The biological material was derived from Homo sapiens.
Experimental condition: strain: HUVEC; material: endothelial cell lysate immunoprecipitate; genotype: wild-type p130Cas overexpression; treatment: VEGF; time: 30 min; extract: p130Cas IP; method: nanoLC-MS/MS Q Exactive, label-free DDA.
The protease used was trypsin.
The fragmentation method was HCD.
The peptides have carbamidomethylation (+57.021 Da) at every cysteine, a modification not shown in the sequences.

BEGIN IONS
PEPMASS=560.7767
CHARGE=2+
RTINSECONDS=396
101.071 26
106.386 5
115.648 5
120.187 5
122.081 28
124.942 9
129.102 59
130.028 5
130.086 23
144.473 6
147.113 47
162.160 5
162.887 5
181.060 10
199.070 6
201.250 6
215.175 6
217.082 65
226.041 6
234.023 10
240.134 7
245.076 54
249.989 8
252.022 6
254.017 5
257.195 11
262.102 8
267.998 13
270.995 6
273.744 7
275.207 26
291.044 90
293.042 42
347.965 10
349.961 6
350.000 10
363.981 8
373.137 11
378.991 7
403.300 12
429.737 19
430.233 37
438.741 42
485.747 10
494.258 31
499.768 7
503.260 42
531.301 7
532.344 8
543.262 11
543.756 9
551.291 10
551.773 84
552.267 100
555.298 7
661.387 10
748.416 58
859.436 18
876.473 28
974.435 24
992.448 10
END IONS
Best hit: DEQSEEKKK
Est. probability: 0.99
Modifications: none
Chemical formula: C45H77N13O20
Precursor error: -1.7 ppm
Backbone bonds with an ion: 8 of 8
From protein: Myosin-9 (MYH9, P35579)
Location: 1577-1585
Residues the ladder does not order: none
Peak identities: 101.071 = imm Q; 129.102 = y1-H2O; 130.086 = y1-NH3; 147.113 = y1; 217.082 = a2; 245.076 = b2; 257.195 = y2-H2O; 275.207 = y2; 373.137 = b3; 403.300 = y3; 429.737 = y7-H2O++; 430.233 = y7-NH3++; 438.741 = y7++; 494.258 = y8-H2O++; 503.260 = y8++; 532.344 = y4; 551.773 = precursor-H2O++; 552.267 = precursor-NH3++; 661.387 = y5; 748.416 = y6; 859.436 = y7-NH3; 876.473 = y7; 974.435 = b8